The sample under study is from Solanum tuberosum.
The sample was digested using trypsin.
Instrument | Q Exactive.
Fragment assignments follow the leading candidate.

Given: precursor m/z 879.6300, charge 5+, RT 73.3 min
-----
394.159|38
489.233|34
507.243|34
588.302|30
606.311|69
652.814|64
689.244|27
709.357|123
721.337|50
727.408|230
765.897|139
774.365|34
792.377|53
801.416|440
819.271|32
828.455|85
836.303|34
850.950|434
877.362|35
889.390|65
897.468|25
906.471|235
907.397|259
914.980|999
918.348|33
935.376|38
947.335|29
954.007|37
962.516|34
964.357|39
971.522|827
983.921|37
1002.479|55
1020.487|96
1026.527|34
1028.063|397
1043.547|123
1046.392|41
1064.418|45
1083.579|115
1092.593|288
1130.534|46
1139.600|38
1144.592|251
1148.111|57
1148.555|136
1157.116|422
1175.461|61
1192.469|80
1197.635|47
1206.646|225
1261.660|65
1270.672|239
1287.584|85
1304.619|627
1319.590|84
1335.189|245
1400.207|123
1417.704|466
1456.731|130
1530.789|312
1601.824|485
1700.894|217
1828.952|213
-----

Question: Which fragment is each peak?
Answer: {"727.408": "y6", "828.455": "y7 +T", "1043.547": "y9 +QS", "1144.592": "y10 +T", "1304.619": "y11 +C(+57.02)", "652.814": "y11^2", "1417.704": "y12 +L", "709.357": "y12^2", "1530.789": "y13 +L", "765.897": "y13^2", "1601.824": "y14 +A", "801.416": "y14^2", "1700.894": "y15 +V", "850.950": "y15^2", "1828.952": "y16 +Q", "914.980": "y16^2", "971.522": "y17^2 +I", "1028.063": "y18^2 +L", "1270.672": "y22^2", "1335.189": "y23^2 +E", "1456.731": "y25^2 +NE", "394.159": "b3 +YET", "507.243": "b4 +L", "606.311": "b5 +V", "721.337": "b6 +D", "792.377": "b7 +A", "907.397": "b8 +D", "1020.487": "b9 +L", "897.468": "y8-H2O", "1026.527": "y9-NH3", "1287.584": "y11-NH3", "906.471": "y16-NH3^2", "962.516": "y17-H2O^2", "1083.579": "y19-NH3^2", "1197.635": "y21-NH3^2", "1261.660": "y22-H2O^2", "489.233": "b4-H2O", "588.302": "b5-H2O", "774.365": "b7-H2O", "889.390": "b8-H2O", "1002.479": "b9-H2O", "1130.534": "b10-H2O"}

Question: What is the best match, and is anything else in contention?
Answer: YETLVDADLQGNYNEEEVEQLIQVALLC(+57.02)TQSTPTERPK
Confidence in the match: 99%
Could also be: n/a

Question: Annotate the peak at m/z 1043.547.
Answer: m/z 1043.547: y9, the last 9 residues (QSTPTERPK), charge 1+.

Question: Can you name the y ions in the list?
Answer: y6, y7, y9, y10, y11, y12, y13, y14, y15, y16, y17, y18, y22, y23 and y25.

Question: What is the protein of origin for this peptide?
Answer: Protein kinase domain-containing protein (KY290_006585, A0ABQ7WHE7), residues 520 to 557 (not unique: other genes encoding it, 5).

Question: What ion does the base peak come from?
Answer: That peak, m/z 914.980, is y16^2: the last 16 residues (QVALLCTQSTPTERPK), charge 2+.